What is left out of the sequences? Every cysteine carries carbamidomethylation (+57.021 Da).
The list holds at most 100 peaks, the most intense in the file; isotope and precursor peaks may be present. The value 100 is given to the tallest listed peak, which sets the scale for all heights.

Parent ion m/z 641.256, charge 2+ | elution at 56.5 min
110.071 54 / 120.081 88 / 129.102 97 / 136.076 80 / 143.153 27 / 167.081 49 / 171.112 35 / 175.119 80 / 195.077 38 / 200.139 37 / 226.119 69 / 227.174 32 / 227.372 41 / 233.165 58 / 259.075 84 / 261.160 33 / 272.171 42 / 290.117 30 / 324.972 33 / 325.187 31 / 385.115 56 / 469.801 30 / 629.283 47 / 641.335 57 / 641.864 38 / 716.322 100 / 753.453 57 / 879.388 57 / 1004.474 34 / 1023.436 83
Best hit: (pyro)-QM(ox)GSYSCFFR
Probability correct: 0.99
Mods: cyclisation to pyroglutamate on the N-terminus and oxidation on M2
Explained intensity: 45%
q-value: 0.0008
Protein: Embigin (EMB, Q6PCB8)
Precursor neutral mass: 1280.497 Da
Stretches of unproven order: Q1-M2, G3-S4, C7-F9
Assignments: imm(F) (120.081); imm(Y) (136.076); y1 (175.119); b2-CH4SO (195.077); b2 (259.075); b4-H2O (385.115); y4 (629.283); y5 (716.322); y6 (879.388); y8 (1023.436)

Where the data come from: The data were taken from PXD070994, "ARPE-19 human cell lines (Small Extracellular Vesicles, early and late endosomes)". Taxonomy: Homo sapiens. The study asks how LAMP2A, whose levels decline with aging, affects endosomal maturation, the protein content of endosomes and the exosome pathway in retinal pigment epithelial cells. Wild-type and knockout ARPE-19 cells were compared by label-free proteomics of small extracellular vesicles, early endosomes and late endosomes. Experimental condition: strain: ARPE-19; material: small extracellular vesicles. Proteins were proteolysed with trypsin. Instrument for these spectra: Q Exactive HF.